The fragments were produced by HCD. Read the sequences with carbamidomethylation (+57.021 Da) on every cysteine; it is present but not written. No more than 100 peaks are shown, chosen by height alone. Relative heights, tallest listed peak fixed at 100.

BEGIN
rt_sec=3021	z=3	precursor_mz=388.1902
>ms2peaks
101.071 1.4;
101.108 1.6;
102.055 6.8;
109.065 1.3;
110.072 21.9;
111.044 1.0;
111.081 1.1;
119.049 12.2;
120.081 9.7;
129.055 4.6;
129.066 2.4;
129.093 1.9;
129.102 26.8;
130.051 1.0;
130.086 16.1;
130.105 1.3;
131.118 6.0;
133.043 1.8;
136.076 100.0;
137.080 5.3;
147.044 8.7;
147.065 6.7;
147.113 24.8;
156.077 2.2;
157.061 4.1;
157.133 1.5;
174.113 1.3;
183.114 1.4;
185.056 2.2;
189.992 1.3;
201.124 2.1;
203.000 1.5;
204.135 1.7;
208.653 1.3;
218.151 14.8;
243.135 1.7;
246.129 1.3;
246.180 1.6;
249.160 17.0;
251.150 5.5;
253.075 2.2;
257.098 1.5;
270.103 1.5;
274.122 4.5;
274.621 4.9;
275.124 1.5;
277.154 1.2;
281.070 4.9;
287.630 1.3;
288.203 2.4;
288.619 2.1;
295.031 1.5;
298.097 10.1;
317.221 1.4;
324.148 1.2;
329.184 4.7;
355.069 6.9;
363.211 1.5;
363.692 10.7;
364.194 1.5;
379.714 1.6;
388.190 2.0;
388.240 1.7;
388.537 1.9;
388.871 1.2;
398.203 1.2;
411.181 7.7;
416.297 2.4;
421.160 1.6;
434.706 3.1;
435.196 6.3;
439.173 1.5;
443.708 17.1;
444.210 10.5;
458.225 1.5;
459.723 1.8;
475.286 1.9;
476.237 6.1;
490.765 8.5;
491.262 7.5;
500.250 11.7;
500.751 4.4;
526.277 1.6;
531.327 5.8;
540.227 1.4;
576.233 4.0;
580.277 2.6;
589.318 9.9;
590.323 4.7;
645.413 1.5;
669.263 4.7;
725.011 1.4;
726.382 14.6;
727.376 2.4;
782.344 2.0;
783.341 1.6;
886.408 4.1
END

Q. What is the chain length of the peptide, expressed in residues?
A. Residues: 9.

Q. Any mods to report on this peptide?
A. No.

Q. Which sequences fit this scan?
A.
#1 YLCHLEEAK (99%)

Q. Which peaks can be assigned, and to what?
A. 101.108 = imm. K; 102.055 = imm. E; 110.072 = imm. H; 129.102 = y1-H2O; 130.086 = y1-NH3; 130.105 = y1-H2O iso1; 133.043 = imm. C(cam); 136.076 = imm. Y; 137.080 = imm. Y iso1; 147.113 = y1; 201.124 = y2-NH3; 218.151 = y2; 243.135 = internal-LE; 246.129 = internal-LC-CO; 249.160 = a2; 251.150 = internal-HL; 270.103 = internal-CH-CO; 274.122 = internal-LC; 275.124 = internal-LC iso1; 277.154 = b2; 287.630 = b4^2; 298.097 = internal-CH; 329.184 = y3-H2O; 363.692 = y6^2; 364.194 = y6^2 iso1; 388.190 = p^3; 411.181 = internal-LCH; 434.706 = y7-H2O^2; 435.196 = y7-NH3^2; 443.708 = y7^2; 444.210 = y7^2 iso1; 458.225 = y4-H2O; 476.237 = y4; 500.250 = y8^2; 500.751 = y8^2 iso1; 540.227 = internal-CHLE; 589.318 = y5; 590.323 = y5 iso1; 726.382 = y6; 886.408 = y7

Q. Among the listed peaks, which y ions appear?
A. y1, y2, y4, y5, y6, y7 and y8.